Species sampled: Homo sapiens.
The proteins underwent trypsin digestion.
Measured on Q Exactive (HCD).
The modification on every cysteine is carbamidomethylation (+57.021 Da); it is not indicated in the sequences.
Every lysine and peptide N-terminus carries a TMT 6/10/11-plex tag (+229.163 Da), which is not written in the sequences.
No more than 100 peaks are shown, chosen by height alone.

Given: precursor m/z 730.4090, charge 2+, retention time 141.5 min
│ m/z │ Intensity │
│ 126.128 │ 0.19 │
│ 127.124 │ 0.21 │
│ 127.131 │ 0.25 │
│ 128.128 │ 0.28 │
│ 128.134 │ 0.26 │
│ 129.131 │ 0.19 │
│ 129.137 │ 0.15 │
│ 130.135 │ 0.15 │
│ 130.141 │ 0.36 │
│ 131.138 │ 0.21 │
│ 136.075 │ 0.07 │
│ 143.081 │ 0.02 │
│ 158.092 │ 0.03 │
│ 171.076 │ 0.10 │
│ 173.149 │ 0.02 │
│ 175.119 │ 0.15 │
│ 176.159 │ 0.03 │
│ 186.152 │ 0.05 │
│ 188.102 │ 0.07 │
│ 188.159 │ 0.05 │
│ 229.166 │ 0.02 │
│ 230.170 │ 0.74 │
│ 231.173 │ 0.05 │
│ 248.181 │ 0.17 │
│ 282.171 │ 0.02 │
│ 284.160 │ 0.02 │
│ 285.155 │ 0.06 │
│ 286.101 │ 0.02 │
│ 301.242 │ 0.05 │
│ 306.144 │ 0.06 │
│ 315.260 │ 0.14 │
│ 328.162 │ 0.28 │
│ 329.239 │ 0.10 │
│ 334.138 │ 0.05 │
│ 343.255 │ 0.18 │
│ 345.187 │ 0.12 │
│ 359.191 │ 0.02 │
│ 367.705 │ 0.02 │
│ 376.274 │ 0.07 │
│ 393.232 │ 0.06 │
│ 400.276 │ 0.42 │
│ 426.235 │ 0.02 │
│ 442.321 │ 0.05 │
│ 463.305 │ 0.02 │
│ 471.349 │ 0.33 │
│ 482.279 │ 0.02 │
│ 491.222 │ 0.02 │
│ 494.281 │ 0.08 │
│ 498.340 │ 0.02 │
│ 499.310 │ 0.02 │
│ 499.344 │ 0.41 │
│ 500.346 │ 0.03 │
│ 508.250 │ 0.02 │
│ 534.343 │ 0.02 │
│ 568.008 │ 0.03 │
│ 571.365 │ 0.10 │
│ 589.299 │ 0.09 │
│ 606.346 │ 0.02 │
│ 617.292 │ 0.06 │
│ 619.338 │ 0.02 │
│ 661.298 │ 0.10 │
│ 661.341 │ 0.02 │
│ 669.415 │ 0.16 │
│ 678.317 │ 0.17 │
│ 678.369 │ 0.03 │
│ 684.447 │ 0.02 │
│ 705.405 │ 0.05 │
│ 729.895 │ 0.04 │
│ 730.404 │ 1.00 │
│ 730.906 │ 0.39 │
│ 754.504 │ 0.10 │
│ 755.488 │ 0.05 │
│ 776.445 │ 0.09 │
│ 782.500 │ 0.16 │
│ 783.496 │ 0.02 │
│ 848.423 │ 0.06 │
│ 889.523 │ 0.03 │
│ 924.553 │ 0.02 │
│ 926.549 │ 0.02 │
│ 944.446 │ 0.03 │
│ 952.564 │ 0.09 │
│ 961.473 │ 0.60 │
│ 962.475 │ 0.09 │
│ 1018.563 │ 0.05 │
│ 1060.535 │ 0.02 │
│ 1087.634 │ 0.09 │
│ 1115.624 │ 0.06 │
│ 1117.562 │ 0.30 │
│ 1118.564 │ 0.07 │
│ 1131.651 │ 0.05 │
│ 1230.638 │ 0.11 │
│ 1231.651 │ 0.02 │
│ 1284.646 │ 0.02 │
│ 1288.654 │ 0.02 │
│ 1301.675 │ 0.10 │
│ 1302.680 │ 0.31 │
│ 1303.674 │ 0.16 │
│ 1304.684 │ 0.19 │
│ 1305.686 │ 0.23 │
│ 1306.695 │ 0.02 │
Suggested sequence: LGVP[Oxidation]GLP[Oxidation]GYP[Oxidation]GR (prob. 0.75)
Labelled peaks: 730.404 prec++; 230.170 tag ion; 961.473 y9+; 400.276 b2+; 499.344 b3+; 730.906 prec++ M+1; 130.141 tag reporter; 471.349 a3+; 1117.562 y11+; 128.128 tag reporter; 328.162 y3-NH3+; 128.134 tag reporter; 127.131 tag reporter; 127.124 tag reporter; 131.138 tag reporter; 129.131 tag reporter; 126.128 tag reporter; 343.255 b1+; 678.317 y6+; 782.500 b6+; 669.415 b5+; 130.135 tag reporter; 175.119 y1+; 129.137 tag reporter; 315.260 a1+; 345.187 y3+; 661.298 y6-NH3+; 754.504 a6+; 171.076 internal P[Oxidation]G; 952.564 b8+; 962.475 y9+ M+1; 1087.634 a9+; 136.075 Imm-Y; 1118.564 y11+ M+1; 1115.624 b9+; 617.292 internal P[Oxidation]GLP[Oxidation]GY; 848.423 y8+; 334.138 internal P[Oxidation]GY; 231.173 tag ion M+1; 944.446 y9-NH3+; 500.346 b3+ M+1; 158.092 y1-NH3+; 1060.535 y10+; 284.160 internal P[Oxidation]GL; 508.250 y4+; 143.081 internal P[Oxidation]G-CO; 491.222 y4-NH3+